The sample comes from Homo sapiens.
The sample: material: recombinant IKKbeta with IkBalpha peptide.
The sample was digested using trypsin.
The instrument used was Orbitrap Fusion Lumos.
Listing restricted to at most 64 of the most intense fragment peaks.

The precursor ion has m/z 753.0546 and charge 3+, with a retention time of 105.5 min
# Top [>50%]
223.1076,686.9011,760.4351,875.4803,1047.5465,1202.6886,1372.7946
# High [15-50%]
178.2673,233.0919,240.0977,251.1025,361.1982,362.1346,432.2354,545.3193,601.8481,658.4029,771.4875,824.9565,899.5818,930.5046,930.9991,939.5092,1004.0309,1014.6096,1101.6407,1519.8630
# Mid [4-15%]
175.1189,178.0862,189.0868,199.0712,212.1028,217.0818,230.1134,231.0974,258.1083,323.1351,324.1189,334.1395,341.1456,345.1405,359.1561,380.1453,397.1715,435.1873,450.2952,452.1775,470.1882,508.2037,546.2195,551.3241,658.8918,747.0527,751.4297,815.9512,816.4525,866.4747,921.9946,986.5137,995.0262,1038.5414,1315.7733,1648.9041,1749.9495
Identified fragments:
175.12  y1
361.20  y2
432.24  y3
545.32  y4
658.40  y5
771.49  y6
899.58  y7
450.30  y7^2
1014.61  y8
1101.64  y9
551.32  y9^2
1202.69  y10
601.85  y10^2
1315.77  y11
1372.79  y12
686.90  y12^2
1519.86  y13
760.44  y13^2
1648.90  y14
824.96  y14^2
1749.95  y15
875.48  y15^2
939.51  y16^2
1004.03  y17^2
1047.55  y18^2
251.10  b2
380.15  b3
508.20  b4
751.43  y13-H2O^2
815.95  y14-H2O^2
866.47  y15-H2O^2
930.50  y16-H2O^2
931.00  y16-NH3^2
995.03  y17-H2O^2
1038.54  y18-H2O^2
233.09  b2-H2O
362.13  b3-H2O
223.11  a2
747.05  prec-H2O^3
189.09  int. TS
199.07  int. SE-H2O
212.10  int. QT-H2O
217.08  int. SE
230.11  int. QT
231.10  int. TE
240.10  int. EQ-H2O
258.11  int. EQ
334.14  int. EFG
341.15  int. EQT-H2O
345.14  int. SEQ
359.16  int. EQT
435.19  int. TEFG
816.45  y14-H2O^2+i
Potential peptides:
1. YSEQTEFGITSDKLLLAWR (firm, 99%)
Modified residues: none | Elemental formula: C103H157N25O32 | Monoisotopic mass: 2256.1426 Da | Error: -0.3 ppm | Intensity explained: 92% | Backbone bonds with an ion: 18 of 18 | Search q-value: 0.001 | From protein: Inhibitor of nuclear factor kappa-B kinase subunit beta (IKBKB, O14920) | Protein's organism: Homo sapiens | Neutral mass: 2256.142 Da | Order not fixed by the main ion series: none